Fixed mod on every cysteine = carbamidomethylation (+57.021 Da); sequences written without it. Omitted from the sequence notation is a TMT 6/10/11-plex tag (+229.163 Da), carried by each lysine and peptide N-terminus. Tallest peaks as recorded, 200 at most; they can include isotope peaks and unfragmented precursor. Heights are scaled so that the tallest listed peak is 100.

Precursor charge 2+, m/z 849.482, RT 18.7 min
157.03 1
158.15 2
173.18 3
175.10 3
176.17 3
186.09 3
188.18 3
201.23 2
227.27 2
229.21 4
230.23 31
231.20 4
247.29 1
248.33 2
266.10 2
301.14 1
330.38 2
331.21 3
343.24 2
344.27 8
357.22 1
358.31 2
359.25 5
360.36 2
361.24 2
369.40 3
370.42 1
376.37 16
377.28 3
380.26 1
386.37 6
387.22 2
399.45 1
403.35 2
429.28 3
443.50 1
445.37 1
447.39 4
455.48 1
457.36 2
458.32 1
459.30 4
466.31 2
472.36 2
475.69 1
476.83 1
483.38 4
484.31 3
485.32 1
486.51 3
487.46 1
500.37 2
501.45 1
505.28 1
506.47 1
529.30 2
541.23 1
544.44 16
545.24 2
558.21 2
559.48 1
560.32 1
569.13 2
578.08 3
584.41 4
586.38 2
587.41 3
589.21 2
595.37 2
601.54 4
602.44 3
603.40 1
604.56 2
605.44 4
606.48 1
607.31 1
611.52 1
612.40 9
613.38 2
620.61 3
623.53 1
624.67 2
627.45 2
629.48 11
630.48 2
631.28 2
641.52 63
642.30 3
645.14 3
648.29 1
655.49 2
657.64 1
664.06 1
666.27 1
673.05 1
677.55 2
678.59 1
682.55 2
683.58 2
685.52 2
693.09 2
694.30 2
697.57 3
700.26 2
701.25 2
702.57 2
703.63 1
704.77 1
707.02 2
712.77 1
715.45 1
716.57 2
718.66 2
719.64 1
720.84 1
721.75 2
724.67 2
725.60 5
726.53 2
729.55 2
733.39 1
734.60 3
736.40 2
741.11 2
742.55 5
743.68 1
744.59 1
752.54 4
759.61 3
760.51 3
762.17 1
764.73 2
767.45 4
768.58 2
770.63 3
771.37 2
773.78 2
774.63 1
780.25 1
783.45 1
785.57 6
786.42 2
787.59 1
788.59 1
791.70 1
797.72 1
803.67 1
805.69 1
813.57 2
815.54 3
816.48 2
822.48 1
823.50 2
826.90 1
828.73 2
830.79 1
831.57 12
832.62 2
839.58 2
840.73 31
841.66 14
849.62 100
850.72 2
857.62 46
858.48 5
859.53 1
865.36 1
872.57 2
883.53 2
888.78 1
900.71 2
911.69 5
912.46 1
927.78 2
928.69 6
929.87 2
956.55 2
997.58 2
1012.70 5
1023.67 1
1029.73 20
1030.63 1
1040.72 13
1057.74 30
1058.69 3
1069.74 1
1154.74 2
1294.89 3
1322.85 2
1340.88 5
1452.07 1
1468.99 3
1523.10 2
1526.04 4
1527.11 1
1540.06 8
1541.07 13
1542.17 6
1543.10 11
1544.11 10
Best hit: RNEIDAEPPAK
Probability correct: 99%
Modifications: only the fixed ones; Chemical formula: C68[13C]8H126N18[15N]2O23; Monoisotopic mass: 1696.9514 Da; Explained intensity: 36%; Bond coverage: 10 of 10; Stretches of unproven order: none
Matched peaks:
  376.37 y1
  377.28 y1+i
  386.37 b1
  387.22 b1+i
  447.39 y2
  483.38 b2-NH3
  500.37 b2
  544.44 y3
  601.54 a3
  611.52 b3-H2O
  612.40 b3-NH3
  613.38 b3-NH3+i
  623.53 y4-H2O
  629.48 b3
  630.48 b3+i
  641.52 y4
  725.60 b4-NH3
  726.53 b4-NH3+i
  742.55 b4
  743.68 b4+i
  752.54 y5-H2O
  770.63 y5
  839.58 b5-H2O
  840.73 precursor-H2O²⁺
  857.62 b5
  858.48 b5+i
  928.69 b6
  929.87 b6+i
  1040.72 b7-NH3
  1057.74 b7
  1058.69 b7+i
  1069.74 y8
  1154.74 b8
  1322.85 b10

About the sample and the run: This one is from Homo sapiens. The protease used was trypsin. Mass spectrometer Orbitrap Fusion, fragmentation HCD. MS2 resolution: low (0.5 m/z tolerance).